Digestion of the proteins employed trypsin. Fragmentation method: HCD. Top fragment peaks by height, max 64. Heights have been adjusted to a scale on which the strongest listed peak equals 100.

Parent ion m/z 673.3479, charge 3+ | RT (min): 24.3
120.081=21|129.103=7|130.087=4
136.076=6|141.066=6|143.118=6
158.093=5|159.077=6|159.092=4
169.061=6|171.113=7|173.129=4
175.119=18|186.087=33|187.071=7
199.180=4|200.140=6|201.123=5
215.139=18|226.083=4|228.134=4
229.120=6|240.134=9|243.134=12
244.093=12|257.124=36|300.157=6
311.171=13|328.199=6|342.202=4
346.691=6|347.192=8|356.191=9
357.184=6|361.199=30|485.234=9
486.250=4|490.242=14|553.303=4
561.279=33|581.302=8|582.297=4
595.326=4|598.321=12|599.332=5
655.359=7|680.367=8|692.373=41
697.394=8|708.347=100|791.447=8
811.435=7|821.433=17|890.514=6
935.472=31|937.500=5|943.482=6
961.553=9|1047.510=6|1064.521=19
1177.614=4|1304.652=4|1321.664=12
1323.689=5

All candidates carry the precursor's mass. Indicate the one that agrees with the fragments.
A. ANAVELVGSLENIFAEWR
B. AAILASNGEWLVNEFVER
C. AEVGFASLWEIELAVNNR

Answer: A
Matched b and y ion counts: 16 for A, 1 for B and 3 for C.

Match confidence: 99%
Marked peaks: 175.119 y1 +R | 361.199 y2 +W | 490.242 y3 +E | 561.279 y4 +A | 708.347 y5 +F | 821.433 y6 +I | 935.472 y7 +N | 1064.521 y8 +E | 1177.614 y9 +L | 1321.664 y11 +GS | 186.087 b2 +AN | 257.124 b3 +A | 356.191 b4 +V | 485.234 b5 +E | 598.321 b6 +L | 697.394 b7 +V | 169.061 b2-NH3 | 680.367 b7-NH3 | 937.500 b10-NH3 | 158.093 a2 | 328.199 a4 | 143.118 internal AV-CO | 171.113 internal AV | 173.129 internal SL-CO | 200.140 internal NI-CO | 201.123 internal SL | 215.139 internal EL-CO | 226.083 internal EN-H2O | 228.134 internal NI | 229.120 internal VE | 243.134 internal EL | 244.093 internal EN | 300.157 internal AVE | 342.202 internal VEL | 120.081 immonium F | 159.092 immonium W